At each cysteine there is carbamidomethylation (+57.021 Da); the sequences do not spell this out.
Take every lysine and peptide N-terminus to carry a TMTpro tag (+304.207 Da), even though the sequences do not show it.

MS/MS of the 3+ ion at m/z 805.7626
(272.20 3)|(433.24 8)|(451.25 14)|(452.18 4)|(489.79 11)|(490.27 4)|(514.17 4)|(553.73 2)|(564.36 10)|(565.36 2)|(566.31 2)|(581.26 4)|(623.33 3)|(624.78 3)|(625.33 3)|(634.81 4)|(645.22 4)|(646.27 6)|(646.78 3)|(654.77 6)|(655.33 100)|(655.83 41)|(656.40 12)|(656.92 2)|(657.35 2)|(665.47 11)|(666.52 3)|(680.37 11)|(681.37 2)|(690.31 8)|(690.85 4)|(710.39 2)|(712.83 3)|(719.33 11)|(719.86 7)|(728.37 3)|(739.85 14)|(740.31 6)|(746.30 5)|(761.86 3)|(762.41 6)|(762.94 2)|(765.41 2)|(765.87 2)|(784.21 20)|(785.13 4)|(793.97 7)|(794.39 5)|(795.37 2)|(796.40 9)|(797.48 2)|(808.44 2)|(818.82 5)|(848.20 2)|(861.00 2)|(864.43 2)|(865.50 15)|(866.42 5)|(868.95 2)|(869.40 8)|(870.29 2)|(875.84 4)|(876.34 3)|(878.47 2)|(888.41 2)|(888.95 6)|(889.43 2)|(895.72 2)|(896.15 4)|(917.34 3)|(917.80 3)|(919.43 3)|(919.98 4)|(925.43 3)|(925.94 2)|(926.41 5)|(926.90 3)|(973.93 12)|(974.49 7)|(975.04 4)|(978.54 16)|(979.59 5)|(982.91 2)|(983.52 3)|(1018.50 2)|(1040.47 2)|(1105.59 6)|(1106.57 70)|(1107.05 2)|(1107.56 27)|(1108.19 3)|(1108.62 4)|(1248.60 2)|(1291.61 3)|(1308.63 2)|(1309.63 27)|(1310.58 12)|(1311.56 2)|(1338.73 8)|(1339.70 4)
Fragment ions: 655.33: y9 2+; 1106.57: b7; 1309.63: y9; 978.54: b6; 865.50: b5; 451.25: y1; 1310.58: y9 13C; 489.79: b6 2+; 719.33: y10 2+; 665.47: y3; 680.37: b3; 564.36: y2; 796.40: y4; 979.59: b6 13C; 866.42: b5 13C; 926.41: b14 2+; 581.26: b2; 925.43: y5; 666.52: y3 13C; 565.36: y2 13C; 797.48: y4 13C; 808.44: b4; 1040.47: y6; 681.37: b3 13C
Best candidate: FEVQGLQPN[Deamidated]GDEMTLK
Reliability: strong
Mods: deamidation on N9 | Molecular formula: C94[13C]14H173N21[15N]4O34S | Monoisotopic mass: 2414.2649 Da | Precursor error: +0.5 ppm | Measured neutral mass: 2414.266 Da | Order not shown by the fragments: F1-E2, P8-G10

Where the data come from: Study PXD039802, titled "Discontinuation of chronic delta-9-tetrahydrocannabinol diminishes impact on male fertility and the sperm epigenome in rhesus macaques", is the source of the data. Sample species: Macaca mulatta. Sample conditions: run type: fraction series; material: seminal fluid; mixed conditions: pre-THC, moderate THC, heavy THC and post-discontinuation samples plus pooled reference. The proteins were cleaved with trypsin. Data were collected on Orbitrap Fusion. Fragment m/z values are accurate only to about 0.5.